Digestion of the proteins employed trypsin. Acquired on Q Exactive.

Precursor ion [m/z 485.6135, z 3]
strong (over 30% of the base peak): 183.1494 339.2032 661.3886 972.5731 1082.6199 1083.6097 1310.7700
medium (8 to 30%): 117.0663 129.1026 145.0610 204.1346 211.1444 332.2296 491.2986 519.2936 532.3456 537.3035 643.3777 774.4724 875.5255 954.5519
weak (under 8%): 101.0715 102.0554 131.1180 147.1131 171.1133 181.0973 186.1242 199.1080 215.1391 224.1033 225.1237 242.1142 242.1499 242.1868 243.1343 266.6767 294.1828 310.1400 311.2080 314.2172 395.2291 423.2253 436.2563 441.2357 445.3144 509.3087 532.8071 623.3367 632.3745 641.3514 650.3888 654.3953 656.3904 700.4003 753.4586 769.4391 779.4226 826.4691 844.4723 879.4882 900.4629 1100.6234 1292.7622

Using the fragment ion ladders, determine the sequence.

The precursor appears at m/z 485.6135 with charge 3+; its neutral mass is 1453.819 Da.

y ions in order from the C-terminus, measured from water plus a proton (19.018):
y1 147.1131: +128.0953 = K
y2 204.1346: +57.0215 = G
y3 332.2296: +128.0950 = K
y4 445.3144: +113.0848 = L/I
y5 532.3456: +87.0312 = S
y6 661.3886: +129.0430 = E
y7 774.4724: +113.0838 = L/I
y8 875.5255: +101.0531 = T
y9 972.5731: +97.0476 = P
y10 1100.6234: +128.0503 = Q
y12 1310.7700: +210.1466 = perhaps L/I + P (order unknown)
From the last y ion to the intact peptide (MH+): 144.06 = perhaps G + S (order unknown)

For the b series, read from the N-terminus and start from a proton (1.007):
b2 145.0610: +144.0537 = perhaps G + S (order unknown)
b3 242.1142: +97.0532 = P

The complement of y 1100.6234 lies 113.10 from b 242.1142: L/I

That gives [144.0537 Da]PLQPTLESLKGK; these steps do not settle the rest. L stands for leucine or isoleucine, which have the same mass.

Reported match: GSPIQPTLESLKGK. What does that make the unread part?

GS accounts for the 144.0537 gap (calc. 144.053).
Its calculated mass is 1453.814 Da, and the precursor gives 1453.819.

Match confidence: 99%
Identified fragments: {"immonium Q": 101.0715, "immonium E": 102.0554, "a2+": 117.0663, "y1-H2O+": 129.1026, "b2+": 145.0610, "y1+": 147.1131, "internal PT-CO": 171.1133, "internal PT-H2O": 181.0973, "internal PI-CO": 183.1494, "y2-H2O+": 186.1242, "internal PT": 199.1080, "y2+": 204.1346, "internal PI": 211.1444, "internal TL": 215.1391, "b3-H2O+": 224.1033, "internal LE-H2O": 225.1237, "b3+": 242.1142, "internal IQ": 242.1499, "internal LK": 242.1868, "internal LE": 243.1343, "y5++": 266.6767, "y3-H2O+": 314.2172, "y3+": 332.2296, "internal PIQ": 339.2032, "internal PIQP": 436.2563, "internal PTLE": 441.2357, "y4+": 445.3144, "y5+": 532.3456, "internal PIQPT": 537.3035, "internal PTLESL": 641.3514, "y6-H2O+": 643.3777, "internal PIQPTL": 650.3888, "y6+": 661.3886, "y7+": 774.4724, "y8+": 875.5255, "y9+": 972.5731, "y10-H2O+": 1082.6199, "y10-NH3+": 1083.6097, "y10+": 1100.6234, "y12-H2O+": 1292.7622, "y12+": 1310.7700}